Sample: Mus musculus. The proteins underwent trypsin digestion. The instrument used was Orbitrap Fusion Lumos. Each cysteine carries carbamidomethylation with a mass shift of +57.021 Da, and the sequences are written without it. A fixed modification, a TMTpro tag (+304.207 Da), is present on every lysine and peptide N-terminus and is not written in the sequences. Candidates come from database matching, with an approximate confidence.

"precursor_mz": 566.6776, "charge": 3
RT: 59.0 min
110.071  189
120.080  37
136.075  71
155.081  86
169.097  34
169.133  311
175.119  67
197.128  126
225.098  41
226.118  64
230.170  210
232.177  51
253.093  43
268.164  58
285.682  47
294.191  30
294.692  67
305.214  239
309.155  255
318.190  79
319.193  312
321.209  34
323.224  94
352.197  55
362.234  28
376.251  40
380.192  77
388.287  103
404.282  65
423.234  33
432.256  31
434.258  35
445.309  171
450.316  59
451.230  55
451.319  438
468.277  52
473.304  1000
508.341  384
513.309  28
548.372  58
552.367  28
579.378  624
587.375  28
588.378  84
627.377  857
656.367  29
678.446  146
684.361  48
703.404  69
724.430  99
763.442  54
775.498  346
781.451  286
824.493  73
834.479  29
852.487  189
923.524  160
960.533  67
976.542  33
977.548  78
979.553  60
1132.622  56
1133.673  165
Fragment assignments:
mz,ion
451.319,y1
508.341,y2
579.378,y3
678.446,y4
775.498,y5
473.304,b2
627.377,b4
724.430,b5
781.451,b6
852.487,b7
923.524,b8
763.442,b6-H2O
834.479,b7-H2O
445.309,a2
824.493,a7
155.081,internal-PG
169.097,internal-AP
169.133,internal-PV-CO
197.128,internal-PV
226.118,internal-APG
268.164,internal-APV
309.155,internal-PGPG
380.192,internal-PGPGA
451.230,internal-PGPGAA
305.214,cleaved tag
ID: PAPGPGAAPVAGK [99%]
Theoretical neutral mass: 1697.0121 Da; Error: -0.7 ppm; Intensity explained: 69%; Cleavages seen: 10 of 12; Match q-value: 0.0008; Taxon: Mus musculus